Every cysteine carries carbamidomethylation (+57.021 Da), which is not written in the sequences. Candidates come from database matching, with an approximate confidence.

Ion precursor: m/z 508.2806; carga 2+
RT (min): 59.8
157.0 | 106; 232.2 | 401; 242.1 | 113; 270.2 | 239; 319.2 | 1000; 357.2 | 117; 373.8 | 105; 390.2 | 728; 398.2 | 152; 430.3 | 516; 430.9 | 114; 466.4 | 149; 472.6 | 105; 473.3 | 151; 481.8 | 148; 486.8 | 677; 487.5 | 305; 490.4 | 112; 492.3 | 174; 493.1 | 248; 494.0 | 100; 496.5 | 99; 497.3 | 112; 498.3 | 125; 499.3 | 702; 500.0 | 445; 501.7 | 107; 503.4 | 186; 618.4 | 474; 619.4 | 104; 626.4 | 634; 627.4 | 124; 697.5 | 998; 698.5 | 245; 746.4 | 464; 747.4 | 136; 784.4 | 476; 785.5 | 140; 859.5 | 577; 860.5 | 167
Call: SSQLLPASGR (prob. 0.35); QGRAGRASGR (prob. 0.15)
More than one sequence is compatible with the scan.
Precursor neutral mass: 1014.547 Da
Ions assigned under the best match: 157.0 = b2-H2O | 232.2 = y2 | 319.2 = y3 | 357.2 = y7²⁺ | 390.2 = y4 | 398.2 = b4-H2O | 487.5 = y5 | 499.3 = p-H2O²⁺ | 626.4 = b6 | 627.4 = b6 iso1 | 697.5 = b7 | 698.5 = b7 iso1 | 784.4 = b8 | 785.5 = b8 iso1

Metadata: This one is from Mus musculus. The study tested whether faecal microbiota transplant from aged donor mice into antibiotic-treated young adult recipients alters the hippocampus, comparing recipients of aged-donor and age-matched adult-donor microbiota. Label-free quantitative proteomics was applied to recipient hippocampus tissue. The protein sample was treated with trypsin for digestion. The mass spectrometer used was Orbitrap Fusion ETD, with CID as the fragmentation method. The fragment scans are low resolution (about ±0.5 m/z).